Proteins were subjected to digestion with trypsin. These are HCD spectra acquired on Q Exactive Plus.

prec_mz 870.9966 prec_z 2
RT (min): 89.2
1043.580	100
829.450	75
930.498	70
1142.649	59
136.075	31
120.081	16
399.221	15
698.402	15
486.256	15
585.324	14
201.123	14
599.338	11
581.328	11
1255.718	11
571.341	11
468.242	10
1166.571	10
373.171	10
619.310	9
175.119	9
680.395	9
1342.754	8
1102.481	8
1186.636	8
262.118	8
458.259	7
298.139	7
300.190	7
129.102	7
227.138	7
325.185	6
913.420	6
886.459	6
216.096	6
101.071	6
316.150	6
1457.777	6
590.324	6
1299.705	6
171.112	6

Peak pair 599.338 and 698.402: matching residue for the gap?
The peaks are 99.064 apart, matching valine (V) with residue mass 99.068.

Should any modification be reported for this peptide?
Modifications to report: none.

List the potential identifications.
LGLDSLVITPISQASAR, secure, 99%

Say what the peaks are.
y1+ 175.119, y6+ 619.310, y8+ 829.450, y9+ 930.498, y10+ 1043.580, y11+ 1142.649, y12+ 1255.718, y13+ 1342.754, y14+ 1457.777, b2+ 171.112, b4+ 399.221, b5+ 486.256, b6+ 599.338, b7+ 698.402, b5-H2O+ 468.242, b6-H2O+ 581.328, b7-H2O+ 680.395, a5+ 458.259, a6+ 571.341, internal SL 201.123, internal SQ 216.096, internal LDS-H2O 298.139, internal SLV 300.190, internal LDS 316.150, internal GLDS 373.171, imm. Q 101.071

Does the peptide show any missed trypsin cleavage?
No, none.